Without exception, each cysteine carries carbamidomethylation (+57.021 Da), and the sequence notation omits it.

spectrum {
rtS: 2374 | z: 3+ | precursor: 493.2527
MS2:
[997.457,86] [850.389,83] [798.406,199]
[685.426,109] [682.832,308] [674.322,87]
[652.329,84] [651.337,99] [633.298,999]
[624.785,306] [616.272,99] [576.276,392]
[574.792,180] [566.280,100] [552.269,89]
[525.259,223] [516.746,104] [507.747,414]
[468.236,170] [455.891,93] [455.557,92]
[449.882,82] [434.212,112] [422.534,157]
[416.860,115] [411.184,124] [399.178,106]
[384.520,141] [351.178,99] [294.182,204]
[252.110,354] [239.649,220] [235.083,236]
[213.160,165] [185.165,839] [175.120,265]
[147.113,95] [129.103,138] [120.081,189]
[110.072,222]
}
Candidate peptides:
  LVNHFMEEFRR (prob. 0.99)
Intensity explained: 70%
Bonds covered: 7 of 10
Neutral mass: 1476.736 Da
Peaks accounted for: imm(H) = 110.072 | imm(F) = 120.081 | y1 = 175.120 | a2 = 185.165 | b2 = 213.160 | y3^2+ = 239.649 | int(NH) = 252.110 | int(VNH) = 351.178 | y8^3+ = 384.520 | int(NHF) = 399.178 | y9^3+ = 422.534 | y6^2+ = 434.212 | y10^3+ = 455.557 | y10^3+ isotope = 455.891 | y7^2+ = 507.747 | y8^2+ = 576.276 | y9-NH3^2+ = 624.785 | y9^2+ = 633.298 | y10-NH3^2+ = 674.322 | y10^2+ = 682.832 | y6-NH3 = 850.389 | y7-NH3 = 997.457

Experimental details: The sample under study is from Homo sapiens. Proteolysis: trypsin. Ions fragmented via HCD.